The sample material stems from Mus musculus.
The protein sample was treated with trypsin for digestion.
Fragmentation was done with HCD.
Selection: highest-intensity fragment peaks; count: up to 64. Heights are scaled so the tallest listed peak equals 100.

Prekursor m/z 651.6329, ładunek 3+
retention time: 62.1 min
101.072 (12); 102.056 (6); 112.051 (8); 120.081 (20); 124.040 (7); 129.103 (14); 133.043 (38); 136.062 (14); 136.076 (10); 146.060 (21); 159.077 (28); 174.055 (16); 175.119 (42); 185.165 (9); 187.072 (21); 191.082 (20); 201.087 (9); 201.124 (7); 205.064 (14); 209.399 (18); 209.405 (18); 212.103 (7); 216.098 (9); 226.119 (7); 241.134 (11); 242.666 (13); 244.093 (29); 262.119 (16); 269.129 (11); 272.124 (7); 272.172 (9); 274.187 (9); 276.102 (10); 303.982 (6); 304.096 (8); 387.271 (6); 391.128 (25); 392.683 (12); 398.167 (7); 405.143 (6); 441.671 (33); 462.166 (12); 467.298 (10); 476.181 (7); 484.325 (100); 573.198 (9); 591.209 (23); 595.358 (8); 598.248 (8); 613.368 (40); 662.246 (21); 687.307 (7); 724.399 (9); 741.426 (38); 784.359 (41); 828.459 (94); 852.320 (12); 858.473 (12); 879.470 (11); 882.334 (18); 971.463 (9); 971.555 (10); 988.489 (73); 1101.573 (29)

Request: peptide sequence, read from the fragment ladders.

The precursor ion at m/z 651.6329 carries charge 3+, so its neutral mass is 1951.877 Da.

y fragments, read from the C-terminus, starting with one water and one proton (19.018):
y1 175.119: +156.101 = R
y2 274.187: +99.068 = V
y3 387.271: +113.084 = L/I
y4 484.325: +97.054 = P
y5 613.368: +129.043 = E
y6 741.426: +128.058 = Q
y7 828.459: +87.033 = S
y8 988.489: +160.030 = C(+57.02)
y9 1101.573: +113.084 = L/I
Delta (MH+ - last y): 851.31 = an unresolved gap

b ions in order from the N-terminus, measured from a proton (1.007):
b(n) 187.072: +186.065 = a gap that fits W, or A + D, or E + G (order open)
b(n) 244.093: +57.021 = G
b(n) 391.128: +147.035 = M(+15.99)
b(n) 462.166: +71.038 = A
b(n) 591.209: +129.043 = E
b(n) 662.246: +71.037 = A
b(n) 852.320: +190.074 = W(+3.99)

These steps get as far as <186.065>GM(+15.99)AEAW(+3.99)LC(+57.02)SQEPLVR, leaving the gaps open. L = Leu or Ile.

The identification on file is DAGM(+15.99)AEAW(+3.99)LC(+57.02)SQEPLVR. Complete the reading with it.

The gap of 186.065 is DA, calculated 186.064.
Total: 1951.877 Da calculated, 1951.877 Da from the precursor.

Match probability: 90%
Labelled peaks: Imm-Q 101.072; Imm-E 102.056; Imm-C(cam) 133.043; a_2 159.077; y_1 175.119; b_2 187.072; internal AE 201.087; internal GM(+15.99) 205.064; a_3 216.098; y_4++ 242.666; b_3 244.093; internal AW(+3.99) 262.119; internal AEA 272.124; y_2 274.187; internal AGM(+15.99) 276.102; y_3 387.271; b_4 391.128; b_5-CH4SO 398.167; internal GM(+15.99)AE 405.143; b_5 462.166; y_4-NH3 467.298; y_4 484.325; b_6-H2O 573.198; b_6 591.209; y_5-H2O 595.358; b_7-CH4SO 598.248; y_5 613.368; b_7 662.246; y_6-NH3 724.399; y_6 741.426; y_7 828.459; b_8 852.320; y_8-NH3 971.463; y_8 988.489; y_9 1101.573